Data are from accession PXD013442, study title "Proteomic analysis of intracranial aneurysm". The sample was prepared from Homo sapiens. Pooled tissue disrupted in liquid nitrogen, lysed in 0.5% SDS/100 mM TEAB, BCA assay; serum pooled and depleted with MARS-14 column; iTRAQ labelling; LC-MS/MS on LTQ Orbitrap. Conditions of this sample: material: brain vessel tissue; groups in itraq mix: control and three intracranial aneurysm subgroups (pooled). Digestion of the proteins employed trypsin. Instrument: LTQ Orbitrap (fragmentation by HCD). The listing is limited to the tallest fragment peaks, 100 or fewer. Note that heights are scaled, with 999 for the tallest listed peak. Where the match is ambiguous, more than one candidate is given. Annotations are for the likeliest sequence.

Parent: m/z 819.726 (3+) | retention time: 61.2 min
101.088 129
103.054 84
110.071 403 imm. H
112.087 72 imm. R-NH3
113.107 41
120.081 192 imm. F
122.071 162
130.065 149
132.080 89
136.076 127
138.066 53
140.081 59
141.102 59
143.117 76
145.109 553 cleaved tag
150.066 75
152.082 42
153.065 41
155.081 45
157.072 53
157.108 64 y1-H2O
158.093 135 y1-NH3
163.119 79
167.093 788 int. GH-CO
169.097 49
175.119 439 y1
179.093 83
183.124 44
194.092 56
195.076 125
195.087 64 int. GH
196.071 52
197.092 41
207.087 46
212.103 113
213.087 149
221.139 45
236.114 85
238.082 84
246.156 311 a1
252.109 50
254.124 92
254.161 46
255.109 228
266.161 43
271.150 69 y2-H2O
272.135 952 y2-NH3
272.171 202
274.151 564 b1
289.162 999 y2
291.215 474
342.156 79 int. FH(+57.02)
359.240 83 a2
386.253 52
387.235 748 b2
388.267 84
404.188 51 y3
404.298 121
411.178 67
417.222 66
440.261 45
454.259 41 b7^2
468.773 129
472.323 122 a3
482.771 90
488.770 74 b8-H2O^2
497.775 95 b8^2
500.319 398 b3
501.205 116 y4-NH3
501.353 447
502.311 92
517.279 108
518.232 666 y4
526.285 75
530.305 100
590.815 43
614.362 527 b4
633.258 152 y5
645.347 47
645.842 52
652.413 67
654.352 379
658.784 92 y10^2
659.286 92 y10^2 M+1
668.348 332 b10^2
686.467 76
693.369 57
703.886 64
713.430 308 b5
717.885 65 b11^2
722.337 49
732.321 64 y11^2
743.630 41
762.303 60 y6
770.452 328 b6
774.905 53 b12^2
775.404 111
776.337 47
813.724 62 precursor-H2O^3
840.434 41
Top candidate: (+144.10)-EIINVGHSFH(+57.02)VNFEDNDNR, 0.85
Molecular formula: C103[13C]3H157N32[15N]O35
Bonds covered: 18 of 18
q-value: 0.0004
Source protein: Carbonic anhydrase 1 (CA1, P00915)
Taxon: Homo sapiens
Order not fixed by the main ion series: none